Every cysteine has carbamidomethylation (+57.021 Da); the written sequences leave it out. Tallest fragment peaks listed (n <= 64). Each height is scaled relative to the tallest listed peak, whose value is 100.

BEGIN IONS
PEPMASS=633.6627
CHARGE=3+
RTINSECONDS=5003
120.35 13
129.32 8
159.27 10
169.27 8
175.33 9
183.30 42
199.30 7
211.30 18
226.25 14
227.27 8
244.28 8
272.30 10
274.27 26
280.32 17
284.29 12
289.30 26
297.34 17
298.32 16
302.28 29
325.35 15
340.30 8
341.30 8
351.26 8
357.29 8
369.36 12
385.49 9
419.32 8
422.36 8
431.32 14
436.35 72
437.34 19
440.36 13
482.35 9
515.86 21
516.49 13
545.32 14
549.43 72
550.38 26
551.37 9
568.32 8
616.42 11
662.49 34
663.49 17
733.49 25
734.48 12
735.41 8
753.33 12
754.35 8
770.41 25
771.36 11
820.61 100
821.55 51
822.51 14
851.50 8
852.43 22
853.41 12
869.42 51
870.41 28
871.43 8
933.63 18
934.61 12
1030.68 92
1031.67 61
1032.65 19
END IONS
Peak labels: 820.61 = y8 | 1030.68 = y10 | 549.43 = y5 | 436.35 = y4 | 1031.67 = y10 M+1 | 821.55 = y8 M+1 | 869.42 = b8 | 662.49 = y6 | 302.28 = b2 | 870.41 = b8 M+1 | 274.27 = a2 | 289.30 = y3 | 550.38 = y5 M+1 | 770.41 = b7 | 733.49 = y7 | 852.43 = b8-NH3 | 515.86 = y10 2+ | 437.34 = y4 M+1 | 933.63 = y9 | 663.49 = y6 M+1 | 431.32 = b3 | 545.32 = b4 | 734.48 = y7 M+1 | 753.33 = b7-NH3 | 284.29 = b2-H2O | 853.41 = b8-NH3 M+1 | 934.61 = y9 M+1 | 771.36 = b7 M+1 | 159.27 = W immonium | 175.33 = y1 | 851.50 = b8-H2O | 419.32 = y4-NH3 | 754.35 = b7-NH3 M+1
Best match: DWENPAGVPISAILFGGR, 0.99
PTMs: none; Precursor mass error: -1.2 ppm; Matched intensity: 72%; Backbone bonds with an ion: 13 of 17; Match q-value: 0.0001

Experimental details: The material is from Exaiptasia diaphana. Sample details: material: host tissue fraction (symbionts removed). Proteolytic enzyme: trypsin. Instrument used: Orbitrap Fusion Lumos. Fragmentation used: HCD. Fragments were measured at unit resolution, so match them within 0.5 m/z.